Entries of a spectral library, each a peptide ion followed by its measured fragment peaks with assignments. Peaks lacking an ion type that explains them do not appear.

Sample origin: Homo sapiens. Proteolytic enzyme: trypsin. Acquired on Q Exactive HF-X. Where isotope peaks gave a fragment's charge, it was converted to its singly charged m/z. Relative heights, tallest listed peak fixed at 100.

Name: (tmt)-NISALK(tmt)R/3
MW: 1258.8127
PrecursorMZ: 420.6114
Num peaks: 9
158.093 15 y1-NH3
175.119 70 y1
230.171 100 whole tag
344.214 24 b1
457.300 16 b2
526.320 11 b3-H2O
544.329 14 b3
615.369 16 b4
1259.823 84 precursor
Est. probability: 99%

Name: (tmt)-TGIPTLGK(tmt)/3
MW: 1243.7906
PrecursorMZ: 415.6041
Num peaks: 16
171.113 9 GI internal
181.097 7 PT-H2O internal
199.108 4 PT internal
230.171 28 whole tag
331.218 10 b1
360.245 5 a2
376.276 15 y1
388.240 72 b2
433.298 100 y2
473.329 55 a3
501.324 97 b3
546.382 27 y3
647.430 11 y4
671.430 3 a5
681.415 14 b5-H2O
699.425 8 b5
Est. probability: 99%